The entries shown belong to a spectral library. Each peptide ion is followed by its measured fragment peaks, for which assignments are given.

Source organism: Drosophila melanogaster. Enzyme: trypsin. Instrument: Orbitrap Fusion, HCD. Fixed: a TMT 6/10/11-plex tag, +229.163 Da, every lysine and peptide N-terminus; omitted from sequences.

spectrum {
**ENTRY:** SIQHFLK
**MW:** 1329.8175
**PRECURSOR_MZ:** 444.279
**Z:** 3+
Product m/z	I(rel)	Ion
773.489	32	y(4)
695.405	88	b(4)
678.378	22	b(4)-NH3
667.410	60	a(4)
650.383	16
636.429	334	y(3)
558.345	999	b(3)
557.342	18
540.335	16	b(3)-H2O
530.351	204	a(3)
489.360	605	y(2)
447.313	196
431.316	19
430.287	489	b(2)
429.303	39
412.276	40	b(2)-H2O
407.742	23
402.292	165	a(2)
387.247	20	y(4)++
380.208	16
376.276	463	y(1)
359.029	25
348.206	90	b(4)++
339.692	30	b(4)-NH3++
334.208	37
331.254	16
326.211	26
325.695	86
317.202	279	b(1)
299.192	16
289.208	47	a(1)
285.135	33	int. HF
257.140	47	int. HF-CO
249.098	23
233.165	22
230.170	257	whole tag
221.104	41
201.650	32
176.160	16
120.081	208	imm F
}
Match confidence: 99%

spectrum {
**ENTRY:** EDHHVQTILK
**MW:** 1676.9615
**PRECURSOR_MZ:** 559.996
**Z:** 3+
Product m/z	I(rel)	Ion
930.619	140	y(6)
847.426	38	b(5)
831.551	295	y(5)
814.522	124	y(5)-NH3
813.540	60	y(5)-H2O
748.358	153	b(4)
720.363	63	a(4)
703.492	320	y(4)
611.299	999	b(3)
602.444	210	y(3)
593.288	66	b(3)-H2O
583.304	155	a(3)
534.342	36	y(7)++
529.764	125	b(7)-H2O++
489.360	431	y(2)
488.246	102	b(6)++
474.240	636	b(2)
458.764	35
424.216	121	b(5)++
410.219	82
409.229	45
402.255	41
376.275	340	y(1)
374.682	448	b(4)++
365.677	49	b(4)-H2O++
360.685	265
359.213	52	b(1)
356.183	31
352.687	38
351.680	51
306.153	27	b(3)++
292.155	27
275.125	61	int. HH
258.098	32
248.181	27
237.135	58	int. HV
230.170	188	whole tag
228.134	30	int. VQ
209.140	75	int. HV-CO
175.119	29
}
Match confidence: 99%

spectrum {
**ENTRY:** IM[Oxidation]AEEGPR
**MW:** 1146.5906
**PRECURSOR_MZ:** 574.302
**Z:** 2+
Product m/z	I(rel)	Ion
928.483	138
926.476	195
925.475	142
876.435	19	b(6)
854.438	46
819.413	22	b(5)
812.436	79	b(6)-CH4SO
755.414	112	b(5)-CH4SO
741.353	128	y(7)-CH4SO
727.419	39
715.337	21
690.370	25	b(4)
684.295	21
658.316	41	y(6)
656.300	31
642.297	17
640.305	36	y(6)-H2O
626.372	120	b(4)-CH4SO
598.377	33
583.284	23
566.791	53
542.304	999	prec-CH4SO++
514.272	38
500.761	30
499.286	20
497.329	42	b(3)-CH4SO
491.304	18
458.236	95	y(4)
426.291	32	b(2)-CH4SO
376.276	26
343.254	82	b(1)
329.193	207	y(3)
315.259	277	a(1)
312.167	69	y(3)-NH3
272.172	26	y(2)
255.145	93	y(2)-NH3
248.181	23
230.170	179	whole tag
175.119	66	y(1)
158.093	27	y(1)-NH3
}
Match confidence: 99%

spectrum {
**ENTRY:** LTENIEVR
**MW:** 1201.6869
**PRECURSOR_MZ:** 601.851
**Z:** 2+
Product m/z	I(rel)	Ion
1047.578	368
1045.570	314
1044.572	153
1030.555	45
1028.588	30	b(7)
1027.547	33
973.534	108
929.517	489	b(6)
901.522	87	a(6)
860.450	245	y(7)
800.474	287	b(5)
772.479	123	a(5)
759.402	62	y(6)
687.389	660	b(4)
659.395	57	a(4)
630.359	150	y(5)
613.331	46	y(5)-NH3
592.848	60	prec-H2O++
579.839	63
573.346	225	b(3)
545.351	42	a(3)
516.315	34	y(4)
458.226	25	int. TENI
444.303	101	b(2)
403.231	32	y(3)
386.204	25	y(3)-NH3
376.276	32
368.193	39
357.177	26	int. ENI
345.141	47	int. TEN
343.255	213	b(1)
315.260	157	a(1)
274.188	999	y(2)
257.161	135	y(2)-NH3
230.171	486	whole tag
188.160	30
186.153	26
175.119	522	y(1)
158.093	117	y(1)-NH3
142.098	47
}
Match confidence: 99%

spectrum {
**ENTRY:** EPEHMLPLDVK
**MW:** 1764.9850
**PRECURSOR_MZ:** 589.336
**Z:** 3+
Product m/z	I(rel)	Ion
966.492	44	b(6)
938.497	22	a(6)
913.593	49	y(6)
853.408	121	b(5)
825.413	41	a(5)
819.376	23
800.508	567	y(5)
782.498	16	y(5)-H2O
722.367	372	b(4)
719.384	19
703.455	180	y(4)
694.372	77	a(4)
597.323	18
585.308	746	b(3)
571.341	21
557.313	77	a(3)
484.251	25	b(6)++ isotope
483.749	22	b(6)++
475.344	391	y(2)
469.752	16
456.265	31	b(2)
427.207	144	b(5)++
413.210	46
400.757	62	y(5)++
376.276	291	y(1)
364.161	23	int. PEH
361.687	999	b(4)++
361.186	16
359.213	143	b(1)
352.682	24	b(4)-H2O++
347.690	182
339.692	19
338.684	25
331.218	24	a(1)
326.171	94	int. PLD
248.181	20
230.170	154	whole tag
211.144	48	int. LP
183.149	133	int. LP-CO
120.081	18
}
Match confidence: 99%

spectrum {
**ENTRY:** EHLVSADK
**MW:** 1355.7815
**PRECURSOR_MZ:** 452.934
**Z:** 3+
Product m/z	I(rel)	Ion
748.442	56	y(5)
649.373	354	y(4)
631.363	17	y(4)-H2O
609.357	154	b(3)
581.362	55	a(3)
562.341	118	y(3)
496.272	999	b(2)
495.270	17
491.304	157	y(2)
468.277	197	a(2)
389.227	15	b(5)-H2O++
376.276	267	y(1)
359.213	313	b(1)
340.719	20
331.218	55	a(1)
305.182	44	b(3)++
291.184	31
248.640	149	b(2)++
234.642	172
230.170	179	whole tag
187.108	11	int. VS
185.165	20
159.077	13	int. SA
}
Match confidence: 99%